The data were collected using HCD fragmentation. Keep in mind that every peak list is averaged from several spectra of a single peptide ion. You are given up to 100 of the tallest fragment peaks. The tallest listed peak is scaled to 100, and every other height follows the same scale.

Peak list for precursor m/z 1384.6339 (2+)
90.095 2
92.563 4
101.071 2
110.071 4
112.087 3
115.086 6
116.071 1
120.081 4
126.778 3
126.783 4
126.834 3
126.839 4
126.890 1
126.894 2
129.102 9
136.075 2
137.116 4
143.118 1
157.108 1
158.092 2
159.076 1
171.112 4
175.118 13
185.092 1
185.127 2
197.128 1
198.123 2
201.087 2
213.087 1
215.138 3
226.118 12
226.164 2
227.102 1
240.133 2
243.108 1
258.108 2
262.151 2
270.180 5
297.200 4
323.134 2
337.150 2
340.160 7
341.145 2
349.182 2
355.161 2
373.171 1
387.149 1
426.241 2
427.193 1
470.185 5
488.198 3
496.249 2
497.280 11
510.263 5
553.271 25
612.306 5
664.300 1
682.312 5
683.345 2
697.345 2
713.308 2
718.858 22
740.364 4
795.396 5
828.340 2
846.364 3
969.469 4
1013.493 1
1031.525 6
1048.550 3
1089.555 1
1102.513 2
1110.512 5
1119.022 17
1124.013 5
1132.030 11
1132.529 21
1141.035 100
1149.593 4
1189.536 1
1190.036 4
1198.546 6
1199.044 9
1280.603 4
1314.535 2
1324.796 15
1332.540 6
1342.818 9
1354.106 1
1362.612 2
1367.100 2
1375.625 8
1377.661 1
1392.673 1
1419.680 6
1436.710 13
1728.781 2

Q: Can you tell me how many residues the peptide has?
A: Peptide length = 25 residues.

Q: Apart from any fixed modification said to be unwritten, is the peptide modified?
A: No modifications to list.

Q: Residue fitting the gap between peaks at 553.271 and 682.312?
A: The interval measures 129.041 and matches glutamate (E), residue mass 129.043.

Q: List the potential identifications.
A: EKDDPQNSTTTDTGETPRIEGFSSR (very strong, 99%)

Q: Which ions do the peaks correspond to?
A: immonium Q at 101.071; immonium R-NH3 at 112.087; immonium F at 120.081; y1-H2O+ at 157.108; y1-NH3+ at 158.092; internal-TG at 159.076; y1+ at 175.118; internal-DP-CO at 185.092; internal-PQ-CO at 198.123; internal-DP at 213.087; internal-PQ at 226.118; b2-H2O+ at 240.133; internal-QN at 243.108; y2+ at 262.151; internal-PQN at 340.160; internal-DPQ at 341.145; y3+ at 349.182; b3-H2O+ at 355.161; b3+ at 373.171; internal-PQNS at 427.193; b4-H2O+ at 470.185; b4+ at 488.198; y4+ at 496.249; y5+ at 553.271; y6-H2O+ at 664.300; y6+ at 682.312; b6+ at 713.308; y13++ at 718.858; y7+ at 795.396; y9-NH3+ at 1031.525; y9+ at 1048.550; y21-H2O++ at 1132.030; y21-NH3++ at 1132.529; y21++ at 1141.035; y10+ at 1149.593; y22-H2O++ at 1189.536; y22-NH3++ at 1190.036; y22++ at 1198.546; y22++ isotope at 1199.044; b12-H2O+ at 1314.535; b12+ at 1332.540; precursor-H2O++ at 1375.625; y13-NH3+ at 1419.680; y13+ at 1436.710

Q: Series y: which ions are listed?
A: y1, y2, y3, y4, y5, y6, y7, y9, y10, y13, y21 and y22.

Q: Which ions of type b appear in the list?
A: b3, b4, b6 and b12.

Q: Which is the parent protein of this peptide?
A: Colicin I receptor (cirA, P17315), residues 211 to 235.